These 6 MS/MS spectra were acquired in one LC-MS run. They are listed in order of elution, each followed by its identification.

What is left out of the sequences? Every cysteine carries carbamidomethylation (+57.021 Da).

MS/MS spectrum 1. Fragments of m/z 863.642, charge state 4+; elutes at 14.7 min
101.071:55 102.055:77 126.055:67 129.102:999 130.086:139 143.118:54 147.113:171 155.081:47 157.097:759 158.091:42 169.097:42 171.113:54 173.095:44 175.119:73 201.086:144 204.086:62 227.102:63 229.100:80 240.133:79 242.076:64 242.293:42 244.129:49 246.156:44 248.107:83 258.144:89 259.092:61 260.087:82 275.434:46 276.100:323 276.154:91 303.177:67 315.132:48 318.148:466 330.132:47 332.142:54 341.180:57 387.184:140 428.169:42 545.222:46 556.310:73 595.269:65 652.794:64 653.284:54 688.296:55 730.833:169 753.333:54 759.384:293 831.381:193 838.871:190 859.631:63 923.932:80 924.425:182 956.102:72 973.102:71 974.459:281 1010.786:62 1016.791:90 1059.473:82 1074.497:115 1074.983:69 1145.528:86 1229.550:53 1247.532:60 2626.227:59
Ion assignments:
ion	m/z
imm. Q	101.071
imm. E	102.055
y1-H2O+	129.102
y1-NH3+	130.086
y1+	147.113
a2+	248.107
y2-H2O+	258.144
b2+	276.100
y2+	276.154
y3-H2O+	387.184
b10++	595.269
b11++	652.794
y12++	730.833
y6+	759.384
y14++	838.871
y16++	923.932
y17++	974.459
y27+++	1016.791
b28+++	1059.473
y19++	1074.497
Best candidate: [Carbamyl]-TMKDQALKDDDAETGLTDGEEKEEPKEEEK
Assignment confidence: 0.90
Mods: carbamylation on the N-terminus
Species: Homo sapiens

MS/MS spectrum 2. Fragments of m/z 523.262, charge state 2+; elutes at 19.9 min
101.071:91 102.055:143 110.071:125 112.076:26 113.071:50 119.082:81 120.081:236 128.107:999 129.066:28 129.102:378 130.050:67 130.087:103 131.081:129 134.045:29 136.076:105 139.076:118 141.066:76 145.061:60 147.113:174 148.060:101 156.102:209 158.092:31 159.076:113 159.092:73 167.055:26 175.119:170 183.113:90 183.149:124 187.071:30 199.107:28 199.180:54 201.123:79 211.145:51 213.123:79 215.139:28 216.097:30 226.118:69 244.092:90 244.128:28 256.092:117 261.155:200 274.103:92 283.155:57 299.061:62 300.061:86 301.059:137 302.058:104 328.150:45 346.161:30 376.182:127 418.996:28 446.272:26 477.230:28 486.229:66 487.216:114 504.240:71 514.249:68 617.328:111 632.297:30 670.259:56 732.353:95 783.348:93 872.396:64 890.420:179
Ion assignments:
ion	m/z
imm. Q	101.071
a1+	128.107
y1-H2O+	129.102
y1-NH3+	130.087
int. GT-CO	131.081
int. GT-H2O	141.066
y1+	147.113
b1+	156.102
int. GT	159.076
b2+	213.123
int. QD-CO	216.097
int. QD	244.092
y2-NH3+	244.128
int. GTD-H2O	256.092
y2+	261.155
int. GTD	274.103
y3+	376.182
y4-H2O+	486.229
y4-NH3+	487.216
y4+	504.240
y5+	617.328
y6+	732.353
y8+	890.420
Best candidate: [Acetyl]-IGTDIQDNK
Assignment confidence: 0.99
Mods: acetylation on the N-terminus
Species: Homo sapiens

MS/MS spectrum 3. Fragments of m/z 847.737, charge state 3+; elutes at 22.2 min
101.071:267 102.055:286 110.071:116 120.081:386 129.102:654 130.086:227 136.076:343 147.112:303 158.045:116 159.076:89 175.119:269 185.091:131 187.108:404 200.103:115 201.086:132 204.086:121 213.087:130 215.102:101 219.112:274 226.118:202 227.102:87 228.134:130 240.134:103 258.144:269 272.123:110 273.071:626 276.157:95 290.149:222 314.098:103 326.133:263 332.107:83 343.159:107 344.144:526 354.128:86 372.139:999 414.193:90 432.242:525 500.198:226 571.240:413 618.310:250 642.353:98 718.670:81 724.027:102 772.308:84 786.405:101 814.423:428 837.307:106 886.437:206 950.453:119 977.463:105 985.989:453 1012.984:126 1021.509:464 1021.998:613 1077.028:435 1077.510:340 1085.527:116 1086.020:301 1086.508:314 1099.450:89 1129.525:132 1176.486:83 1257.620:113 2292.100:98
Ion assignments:
ion	m/z
imm. Q	101.071
imm. E	102.055
y1-H2O+	129.102
y1-NH3+	130.086
y1+	147.112
b1+	158.045
int. DV-CO	187.108
int. QA	200.103
int. AE	201.086
int. DV	215.102
int. VQ	228.134
y2-H2O+	258.144
int. AAE	272.123
b2+	273.071
y2+	276.157
int. DVQ	343.159
a3+	344.144
b3-H2O+	354.128
b3+	372.139
y4+	432.242
b4+	500.198
b5+	571.240
y6+	618.310
y21+++	724.027
y8+	814.423
y18++	950.453
y19-NH3++	977.463
y19++	985.989
y20-NH3++	1012.984
y20++	1021.509
y21-NH3++	1077.028
y21++	1085.527
y11+	1129.525
y12+	1257.620
Best candidate: [Acetyl]-DDVQAAEAEANKKDEAPVADGVEK
Assignment confidence: 0.99
Mods: acetylation on the N-terminus
Species: Homo sapiens

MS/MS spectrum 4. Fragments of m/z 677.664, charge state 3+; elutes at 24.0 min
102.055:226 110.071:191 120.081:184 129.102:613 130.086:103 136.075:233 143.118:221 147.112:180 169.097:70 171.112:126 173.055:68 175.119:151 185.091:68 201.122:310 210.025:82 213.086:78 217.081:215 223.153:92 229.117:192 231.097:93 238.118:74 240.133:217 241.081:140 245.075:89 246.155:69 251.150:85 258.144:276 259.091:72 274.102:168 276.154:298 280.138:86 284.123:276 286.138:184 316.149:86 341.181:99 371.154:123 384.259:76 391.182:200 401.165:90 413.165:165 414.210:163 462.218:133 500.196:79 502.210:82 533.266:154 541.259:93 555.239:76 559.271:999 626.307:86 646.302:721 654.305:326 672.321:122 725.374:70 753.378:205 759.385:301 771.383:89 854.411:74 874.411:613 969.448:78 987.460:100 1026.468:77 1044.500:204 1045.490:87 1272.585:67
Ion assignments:
ion	m/z
a1+	102.055
y1-H2O+	129.102
y1-NH3+	130.086
int. GL-CO	143.118
y1+	147.112
int. PA	169.097
int. GL	171.112
int. N[Deamidated]G	173.055
int. SP	185.091
int. VT	201.122
int. TN[Deamidated]	217.081
int. LD	229.117
a2+	231.097
b2-H2O+	241.081
int. DE	245.075
y2-H2O+	258.144
b2+	259.091
int. TN[Deamidated]G	274.102
y2+	276.154
y5++	280.138
int. PAD	284.123
int. N[Deamidated]GL	286.138
int. VTN[Deamidated]	316.149
int. SPAD	371.154
int. KGVV	384.259
y3+	391.182
int. N[Deamidated]GLD	401.165
int. PADE	413.165
y4+	462.218
y5-H2O+	541.259
b5-H2O+	555.239
y5+	559.271
y6+	646.302
b6-H2O+	654.305
b6+	672.321
b7-H2O+	753.378
y7+	759.385
b7+	771.383
b8-H2O+	854.411
y8+	874.411
b9-H2O+	969.448
b9+	987.460
b10-H2O+	1026.468
b12+	1272.585
Best candidate: EEEKGVVTN[Deamidated]GLDLSPADEK
Assignment confidence: 0.99
Mods: deamidation on N9
Species: Homo sapiens

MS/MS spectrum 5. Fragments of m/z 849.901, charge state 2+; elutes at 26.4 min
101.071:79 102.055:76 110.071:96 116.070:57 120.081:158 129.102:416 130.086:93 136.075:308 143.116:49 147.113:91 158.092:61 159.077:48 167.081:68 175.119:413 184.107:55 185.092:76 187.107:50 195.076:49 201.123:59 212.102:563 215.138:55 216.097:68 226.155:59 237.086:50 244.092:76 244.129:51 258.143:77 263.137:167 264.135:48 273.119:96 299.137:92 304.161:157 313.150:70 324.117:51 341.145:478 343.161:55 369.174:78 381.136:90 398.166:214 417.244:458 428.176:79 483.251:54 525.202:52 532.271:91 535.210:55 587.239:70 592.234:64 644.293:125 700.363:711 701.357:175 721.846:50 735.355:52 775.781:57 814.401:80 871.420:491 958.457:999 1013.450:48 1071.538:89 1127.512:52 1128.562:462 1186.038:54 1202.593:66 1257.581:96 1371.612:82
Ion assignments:
ion	m/z
imm. E	102.055
a1+	116.070
y1-NH3+	158.092
int. SP-H2O	167.081
y1+	175.119
int. PN-CO	184.107
int. SP	185.092
int. LS	201.123
int. PN	212.102
int. NE-CO	216.097
int. NE	244.092
int. GLS	258.143
int. SPN	299.137
y2+	304.161
int. PNE	341.145
int. PNEG	398.166
y3+	417.244
int. SPNE	428.176
y4+	532.271
y6+	700.363
y7+	814.401
y8+	871.420
y9+	958.457
y10+	1071.538
y11+	1128.562
Best candidate: [Acetyl]-TSPNEGLSGNPADLER
Assignment confidence: 0.99
Mods: acetylation on the N-terminus
Species: Homo sapiens

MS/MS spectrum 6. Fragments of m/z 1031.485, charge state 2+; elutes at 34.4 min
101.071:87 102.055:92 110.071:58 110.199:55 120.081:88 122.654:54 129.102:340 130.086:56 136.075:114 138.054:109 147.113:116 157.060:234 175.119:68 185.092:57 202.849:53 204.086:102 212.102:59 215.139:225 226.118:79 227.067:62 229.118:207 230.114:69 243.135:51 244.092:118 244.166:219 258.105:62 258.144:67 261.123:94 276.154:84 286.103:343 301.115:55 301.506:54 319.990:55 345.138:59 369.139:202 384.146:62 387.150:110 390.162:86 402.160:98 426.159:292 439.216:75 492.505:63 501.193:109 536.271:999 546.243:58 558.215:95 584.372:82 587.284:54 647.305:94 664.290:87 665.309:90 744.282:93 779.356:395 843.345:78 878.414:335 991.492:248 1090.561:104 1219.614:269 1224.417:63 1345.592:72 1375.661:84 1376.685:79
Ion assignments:
ion	m/z
imm. E	102.055
y1-H2O+	129.102
y1-NH3+	130.086
imm. Y	136.075
y1+	147.113
b1+	157.060
int. VE	229.118
int. NE	244.092
a2+	258.105
y2-H2O+	258.144
int. PY	261.123
y2+	276.154
b2+	286.103
int. GGGE	301.115
int. ETGG	345.138
b3-H2O+	369.139
b3+	387.150
int. EPY	390.162
b4-H2O+	426.159
y3+	439.216
b5+	501.193
y4+	536.271
b6+	558.215
y5-H2O+	647.305
y5+	665.309
b8+	744.282
y6+	779.356
b9+	843.345
y7+	878.414
y9+	1090.561
y10+	1219.614
Best candidate: [Acetyl]-NETGGGEGVEVLVNEPYEK
Assignment confidence: 0.99
Mods: acetylation on the N-terminus
Species: Homo sapiens

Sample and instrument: Sampled organism(s): Homo sapiens. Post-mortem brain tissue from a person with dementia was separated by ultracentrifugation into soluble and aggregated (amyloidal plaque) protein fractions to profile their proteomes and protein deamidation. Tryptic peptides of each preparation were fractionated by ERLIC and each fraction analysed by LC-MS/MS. Recorded for this sample: run type: fraction series; material: post-mortem brain tissue; clinical group: dementia; fraction: ERLIC fraction 17. Protein cleavage by trypsin. The fragments were produced by HCD.